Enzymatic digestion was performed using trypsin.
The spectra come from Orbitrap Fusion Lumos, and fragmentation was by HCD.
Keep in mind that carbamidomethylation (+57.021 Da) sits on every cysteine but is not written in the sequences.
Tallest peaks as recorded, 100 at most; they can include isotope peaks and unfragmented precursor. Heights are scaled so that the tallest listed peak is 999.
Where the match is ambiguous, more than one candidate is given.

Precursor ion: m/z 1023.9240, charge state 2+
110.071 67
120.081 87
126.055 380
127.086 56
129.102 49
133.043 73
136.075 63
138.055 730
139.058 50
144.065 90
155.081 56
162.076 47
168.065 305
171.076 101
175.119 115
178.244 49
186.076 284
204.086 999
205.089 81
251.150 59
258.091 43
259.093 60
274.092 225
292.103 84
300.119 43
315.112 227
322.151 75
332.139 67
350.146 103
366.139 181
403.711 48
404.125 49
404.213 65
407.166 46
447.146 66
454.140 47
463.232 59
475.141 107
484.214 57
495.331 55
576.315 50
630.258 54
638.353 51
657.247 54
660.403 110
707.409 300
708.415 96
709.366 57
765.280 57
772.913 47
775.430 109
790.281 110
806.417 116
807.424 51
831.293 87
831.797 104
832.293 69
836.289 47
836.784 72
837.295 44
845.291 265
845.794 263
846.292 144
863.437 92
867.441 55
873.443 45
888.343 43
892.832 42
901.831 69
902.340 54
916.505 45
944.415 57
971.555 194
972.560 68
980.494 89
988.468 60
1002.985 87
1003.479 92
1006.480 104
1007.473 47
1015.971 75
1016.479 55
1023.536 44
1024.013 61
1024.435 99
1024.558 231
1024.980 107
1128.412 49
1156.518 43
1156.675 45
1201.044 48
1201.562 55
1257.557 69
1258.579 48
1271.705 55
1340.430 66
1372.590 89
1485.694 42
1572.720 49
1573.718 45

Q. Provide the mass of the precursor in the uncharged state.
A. 2045.833 Da, i.e. (m/z − 1.00728) × 2.

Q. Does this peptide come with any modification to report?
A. Negative.

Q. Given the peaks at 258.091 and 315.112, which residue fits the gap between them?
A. Gap of 57.021 observed, consistent with residue mass 57.021 for glycine (G).

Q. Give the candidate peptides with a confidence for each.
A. CPGCSLDTCECPDHILL (high)

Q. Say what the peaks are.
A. 707.409 y6, 845.291 b14++, 845.794 b14++ M+1, 315.112 b3, 846.292 b14++ M+2, 790.281 b7, 475.141 b4, 350.146 int(PDH), 708.415 y6 M+1, 1372.590 y11, 133.043 a1, 836.784 b14-H2O++ M+1, 901.831 b15++, 1257.557 y10, 110.071 imm. H, 447.146 a4, 1340.430 b11, 463.232 int(PDHI), 495.331 y4, 867.441 y7, 902.340 b15++ M+1, 657.247 b6-H2O, 630.258 int(PGCSLD), 576.315 int(PDHIL), 1572.720 y13, 836.289 b14-H2O++, 1573.718 y13 M+1, 258.091 b2, 1156.518 y9, 1485.694 y12, 892.832 b15-H2O++

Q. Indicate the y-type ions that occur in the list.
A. y4, y6, y7, y9, y10, y11, y12 and y13.

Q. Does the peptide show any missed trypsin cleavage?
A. Missed sites: 0.